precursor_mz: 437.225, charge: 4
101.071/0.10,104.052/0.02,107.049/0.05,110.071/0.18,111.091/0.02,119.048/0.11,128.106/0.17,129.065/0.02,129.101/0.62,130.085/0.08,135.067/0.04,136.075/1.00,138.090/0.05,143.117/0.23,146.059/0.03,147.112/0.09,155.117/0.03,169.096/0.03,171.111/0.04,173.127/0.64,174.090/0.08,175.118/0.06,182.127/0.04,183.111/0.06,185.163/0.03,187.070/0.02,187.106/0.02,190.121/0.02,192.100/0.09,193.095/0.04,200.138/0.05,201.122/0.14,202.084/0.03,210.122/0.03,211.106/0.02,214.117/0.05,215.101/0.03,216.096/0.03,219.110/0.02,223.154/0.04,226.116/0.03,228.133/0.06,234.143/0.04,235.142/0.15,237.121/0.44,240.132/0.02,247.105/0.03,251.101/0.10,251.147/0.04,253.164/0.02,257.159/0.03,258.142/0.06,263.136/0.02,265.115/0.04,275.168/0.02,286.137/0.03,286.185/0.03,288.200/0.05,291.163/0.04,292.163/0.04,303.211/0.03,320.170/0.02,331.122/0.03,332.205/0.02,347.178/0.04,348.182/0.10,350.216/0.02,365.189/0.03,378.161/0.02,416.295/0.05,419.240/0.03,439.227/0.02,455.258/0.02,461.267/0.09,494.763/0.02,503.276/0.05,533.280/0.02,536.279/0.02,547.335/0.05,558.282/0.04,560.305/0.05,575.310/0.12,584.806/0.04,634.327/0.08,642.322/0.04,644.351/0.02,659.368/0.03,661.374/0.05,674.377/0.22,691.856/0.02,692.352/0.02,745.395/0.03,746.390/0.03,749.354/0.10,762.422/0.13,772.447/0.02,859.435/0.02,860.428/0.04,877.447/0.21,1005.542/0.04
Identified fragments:
* 147.11 = y1 +K
* 303.21 = y2 +R
* 416.30 = y3 +L
* 547.34 = y4 +M
* 661.37 = y5 +N
* 762.42 = y6 +T
* 877.45 = y7 +D
* 439.23 = y7++
* 1005.54 = y8 +K
* 503.28 = y8++
* 584.81 = y9++ +Y
* 642.32 = y10++ +D
* 691.86 = y11++ +V
* 201.12 = b2 +VT
* 129.10 = y1-H2O
* 130.09 = y1-NH3
* 286.19 = y2-NH3
* 200.14 = y3-NH3++
* 644.35 = y5-NH3
* 745.40 = y6-NH3
* 859.44 = y7-H2O
* 860.43 = y7-NH3
* 494.76 = y8-NH3++
* 183.11 = b2-H2O
* 173.13 = a2
* 331.12 = int DTN
* 378.16 = int YVD
* 104.05 = Imm-M
* 136.08 = Imm-Y
* 692.35 = y11++ M+1
Match: VTYVDYKDTNMLRK - 99%
Theoretical neutral mass: 1744.8818 Da
Matched intensity: 47%
Cleavages seen: 12 of 13
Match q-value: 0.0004
Protein: Small ribosomal subunit protein bS18A (rpsR1, P66470)
Residues: 21-34
Species: Streptomyces coelicolor
Observed mass: 1744.871 Da
Order not shown by the fragments: V1-T2

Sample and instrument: Sample origin: Streptomyces coelicolor A3(2). Proteins were cut into peptides with trypsin. MS2 spectra: HCD, acquired on Q Exactive.